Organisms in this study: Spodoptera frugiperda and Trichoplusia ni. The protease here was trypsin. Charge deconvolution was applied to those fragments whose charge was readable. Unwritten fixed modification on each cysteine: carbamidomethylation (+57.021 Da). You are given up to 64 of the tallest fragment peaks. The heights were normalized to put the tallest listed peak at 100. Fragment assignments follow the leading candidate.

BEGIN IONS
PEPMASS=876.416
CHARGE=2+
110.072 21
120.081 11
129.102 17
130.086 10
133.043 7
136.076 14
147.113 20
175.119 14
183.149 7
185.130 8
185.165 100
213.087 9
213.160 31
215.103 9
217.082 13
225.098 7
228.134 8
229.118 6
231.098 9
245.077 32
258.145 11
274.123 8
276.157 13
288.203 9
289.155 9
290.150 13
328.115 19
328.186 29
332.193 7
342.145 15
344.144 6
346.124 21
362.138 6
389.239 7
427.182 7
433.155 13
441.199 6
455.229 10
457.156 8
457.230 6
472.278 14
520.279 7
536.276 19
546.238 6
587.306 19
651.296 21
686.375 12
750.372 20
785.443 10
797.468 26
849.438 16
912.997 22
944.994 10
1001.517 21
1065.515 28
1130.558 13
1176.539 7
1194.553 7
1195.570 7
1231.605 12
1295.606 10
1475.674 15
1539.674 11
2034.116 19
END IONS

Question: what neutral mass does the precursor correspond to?
1750.817 Da = 2 × (m/z − 1.00728).

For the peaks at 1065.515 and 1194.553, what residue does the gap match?
Observed 129.038, residue mass 129.043, matched to glutamate (E).

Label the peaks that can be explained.
y1 +K = 147.11, y2 +E = 276.16, y3 +I = 389.24, y4 +M(+15.99) = 536.28, y5 +D = 651.30, y6 +V = 750.37, y7 +V = 849.44, y9 +SE = 1065.52, y10 +E = 1194.55, y11 +T = 1295.61, y13 +DE = 1539.67, b2 +LV = 213.16, b3 +D = 328.19, b4 +E = 457.23, y1-H2O = 129.10, y1-NH3 = 130.09, y2-H2O = 258.15, y4-CH4SO = 472.28, y5-CH4SO = 587.31, y6-CH4SO = 686.38, y7-CH4SO = 785.44, y9-CH4SO = 1001.52, y10-CH4SO = 1130.56, y10-H2O = 1176.54, y11-CH4SO = 1231.61, y13-CH4SO = 1475.67, a2 = 185.17, internal-DET-H2O = 328.12, internal-VDE = 344.14, internal-DET = 346.12, internal-VDM(+15.99) = 362.14

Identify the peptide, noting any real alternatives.
LVDETESEVVDM(+15.99)IEK
ID confidence: 0.99

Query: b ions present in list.
b2, b3 and b4.

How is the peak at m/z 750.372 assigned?
The peak at m/z 750.372 belongs to y6, i.e. the last 6 residues (VDMIEK), charge 1+.

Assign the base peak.
m/z 185.165 represents a2, namely the first 2 residues (LV), charge 1+, minus CO.